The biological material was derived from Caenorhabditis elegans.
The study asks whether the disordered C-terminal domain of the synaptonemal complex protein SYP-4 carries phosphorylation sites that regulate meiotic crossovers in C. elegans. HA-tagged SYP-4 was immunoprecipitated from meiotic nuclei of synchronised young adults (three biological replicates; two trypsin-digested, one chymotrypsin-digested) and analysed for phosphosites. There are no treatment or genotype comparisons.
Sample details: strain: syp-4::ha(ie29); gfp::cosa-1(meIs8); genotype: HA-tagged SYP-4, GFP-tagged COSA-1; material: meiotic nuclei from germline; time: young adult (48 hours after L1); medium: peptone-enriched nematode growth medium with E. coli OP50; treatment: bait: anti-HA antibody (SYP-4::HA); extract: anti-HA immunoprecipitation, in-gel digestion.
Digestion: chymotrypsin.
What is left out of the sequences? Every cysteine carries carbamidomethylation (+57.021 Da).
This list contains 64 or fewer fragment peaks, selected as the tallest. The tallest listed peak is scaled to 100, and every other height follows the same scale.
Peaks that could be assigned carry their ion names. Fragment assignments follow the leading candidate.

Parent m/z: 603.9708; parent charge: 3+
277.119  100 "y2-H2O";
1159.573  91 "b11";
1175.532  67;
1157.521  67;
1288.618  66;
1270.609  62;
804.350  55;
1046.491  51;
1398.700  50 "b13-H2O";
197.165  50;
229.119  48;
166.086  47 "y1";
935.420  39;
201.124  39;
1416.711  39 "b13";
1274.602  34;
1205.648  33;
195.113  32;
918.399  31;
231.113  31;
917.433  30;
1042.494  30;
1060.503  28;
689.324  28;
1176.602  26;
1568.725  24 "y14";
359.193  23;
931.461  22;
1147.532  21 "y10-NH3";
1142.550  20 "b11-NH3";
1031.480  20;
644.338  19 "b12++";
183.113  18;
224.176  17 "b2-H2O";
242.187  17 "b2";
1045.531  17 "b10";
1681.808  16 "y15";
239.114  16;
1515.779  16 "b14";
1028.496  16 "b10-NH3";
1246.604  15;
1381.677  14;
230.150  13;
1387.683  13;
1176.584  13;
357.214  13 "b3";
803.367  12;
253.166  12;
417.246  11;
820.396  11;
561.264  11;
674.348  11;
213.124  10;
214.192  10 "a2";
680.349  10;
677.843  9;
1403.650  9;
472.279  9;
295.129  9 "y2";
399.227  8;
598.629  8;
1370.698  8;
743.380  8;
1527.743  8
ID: KIDSTTRAGDNKEVEF (prob. 99%)
PTMs: none | Theoretical neutral mass: 1808.8905 Da | Backbone bonds with an ion: 9 of 15 | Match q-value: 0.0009 | Precursor neutral mass: 1808.891 Da | Order taken from the database: S4-D10